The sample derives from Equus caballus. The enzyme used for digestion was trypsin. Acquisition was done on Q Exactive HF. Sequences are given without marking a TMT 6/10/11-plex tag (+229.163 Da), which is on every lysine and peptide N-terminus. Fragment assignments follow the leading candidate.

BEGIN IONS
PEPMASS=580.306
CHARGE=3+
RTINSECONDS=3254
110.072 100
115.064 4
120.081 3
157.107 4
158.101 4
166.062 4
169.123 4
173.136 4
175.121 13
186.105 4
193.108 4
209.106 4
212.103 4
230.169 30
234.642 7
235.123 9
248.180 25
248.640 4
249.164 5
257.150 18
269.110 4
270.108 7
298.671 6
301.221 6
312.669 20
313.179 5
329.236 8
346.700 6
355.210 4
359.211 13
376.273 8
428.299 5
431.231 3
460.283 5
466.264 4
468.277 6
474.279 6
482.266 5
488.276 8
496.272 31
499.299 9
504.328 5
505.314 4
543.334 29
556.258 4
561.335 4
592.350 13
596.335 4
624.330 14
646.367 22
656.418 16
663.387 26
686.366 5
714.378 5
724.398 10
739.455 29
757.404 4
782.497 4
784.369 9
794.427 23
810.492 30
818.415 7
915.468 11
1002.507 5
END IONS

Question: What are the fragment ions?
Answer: y1 175.12, y4 499.30, y5 646.37, y7 818.42, y8 915.47, y9 1002.51, b1 359.21, b2 496.27, b2^2 248.64, b3 624.33, b3^2 312.67, y1-H2O 157.11, a2 468.28, a3 596.34, PGD internal 270.11, imm H 110.07, imm F 120.08, whole tag 230.17

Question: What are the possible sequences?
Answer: EHQISPGDFPNLR (confidence 99%)

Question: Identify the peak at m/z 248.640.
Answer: The ion at m/z 248.640 is b2^2, corresponding to the first 2 residues (EH), charge 2+.